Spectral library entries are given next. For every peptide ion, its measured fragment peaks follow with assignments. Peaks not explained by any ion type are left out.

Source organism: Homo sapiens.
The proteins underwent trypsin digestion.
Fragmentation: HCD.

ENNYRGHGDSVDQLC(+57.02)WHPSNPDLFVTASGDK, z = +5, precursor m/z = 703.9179
110.071: 13 immonium H; 120.081: 100 immonium F; 129.102: 7 y1-18; 145.097: 7 int TA-28; 147.112: 6 y1; 173.091: 8 int TA; 201.123: 5 int VT; 213.086: 18 int PD; 219.148: 12 int FV-28; 247.144: 5 int FV
299.134: 6 int PSN; 319.159: 8 y3; 326.168: 5 int PDL; 406.192: 22 y4; 477.229: 24 y5; 511.212: 12 int PSNPD; 522.217: 7 b9^2; 565.732: 5 b10^2; 578.276: 82 y6; 606.261: 7 b11-18^2
615.262: 6 b11^2; 663.772: 5 b12-18^2; 672.780: 17 b12^2; 677.345: 54 y7; 736.808: 20 b13^2; 789.667: 22 b20^3; 793.350: 13 b14^2; 824.411: 34 y8; 854.353: 9 b7-17; 860.359: 57 b22^3
873.368: 5 b15^2; 898.059: 6 b23^3; 898.387: 11 b23^3 isotope; 937.501: 10 y9; 1034.937: 10 b17^2; 1183.995: 5 b20^2; 1184.495: 8 b20^2 isotope; 1290.047: 13 b22^2; 1346.581: 6 b23^2
Confidence: 99%

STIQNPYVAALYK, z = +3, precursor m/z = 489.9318
101.071: 11 immonium Q; 129.102: 18 y1-18; 130.086: 8 y1-17; 136.075: 100 immonium Y; 147.112: 16 y1; 161.091: 13 a2; 189.086: 11 b2; 242.149: 23 int VAA; 256.164: 11 int AAL; 284.159: 7 b3-18
310.174: 18 y2; 355.234: 5 int VAAL; 356.192: 5 int IQN; 423.257: 7 y3; 430.227: 5 b4; 462.759: 5 y8^2; 494.295: 9 y4; 526.259: 7 b5-18; 544.270: 22 b5; 565.331: 24 y5
624.298: 5 b6-17; 641.321: 10 b6; 664.400: 33 y6; 924.508: 7 y8
Confidence: 99%